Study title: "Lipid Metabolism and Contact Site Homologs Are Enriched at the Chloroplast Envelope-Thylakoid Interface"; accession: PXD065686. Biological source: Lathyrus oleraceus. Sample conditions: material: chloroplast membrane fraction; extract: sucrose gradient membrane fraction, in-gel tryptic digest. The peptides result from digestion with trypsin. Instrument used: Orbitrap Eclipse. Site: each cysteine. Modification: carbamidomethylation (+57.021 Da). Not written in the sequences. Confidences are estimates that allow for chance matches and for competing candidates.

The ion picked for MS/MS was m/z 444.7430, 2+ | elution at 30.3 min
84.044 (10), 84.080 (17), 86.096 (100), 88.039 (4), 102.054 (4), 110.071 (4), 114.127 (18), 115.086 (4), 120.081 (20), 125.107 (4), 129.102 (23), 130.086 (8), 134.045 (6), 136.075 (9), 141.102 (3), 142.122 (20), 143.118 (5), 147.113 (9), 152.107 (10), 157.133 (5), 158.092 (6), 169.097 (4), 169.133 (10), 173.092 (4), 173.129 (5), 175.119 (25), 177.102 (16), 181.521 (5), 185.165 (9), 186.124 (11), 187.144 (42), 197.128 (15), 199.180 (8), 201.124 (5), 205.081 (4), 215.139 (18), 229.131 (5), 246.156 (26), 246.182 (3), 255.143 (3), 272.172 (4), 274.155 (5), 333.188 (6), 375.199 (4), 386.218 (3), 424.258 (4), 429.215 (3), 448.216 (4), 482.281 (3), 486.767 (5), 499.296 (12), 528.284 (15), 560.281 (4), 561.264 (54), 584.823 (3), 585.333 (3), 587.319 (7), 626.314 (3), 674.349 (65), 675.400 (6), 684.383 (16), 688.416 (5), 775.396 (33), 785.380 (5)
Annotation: y1+ = 175.119, y2+ = 246.156, y3+ = 375.199, y5+ = 561.264, y6+ = 674.349, y7+ = 775.396, b2+ = 215.139, y1-NH3+ = 158.092, y2-NH3+ = 229.131, y4-NH3+ = 429.215, b2-H2O+ = 197.128, a2+ = 187.144, imm E-H2O = 84.044, imm L/I = 86.096, imm D = 88.039, imm E = 102.054
Leading candidate: LTLDAEAR
P(correct): 99%
Competing matches: nothing close
Molecular formula: C37H65N11O14
Error: +0.2 ppm
Share of listed intensity explained: 53%
Bonds covered: 6 of 7
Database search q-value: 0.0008
From protein: 5-formyltetrahydrofolate cyclo-ligase-like protein COG0212 (KIW84_012589, A0A9D5BIC3)
Protein positions: 73-80
Neutral mass: 887.471 Da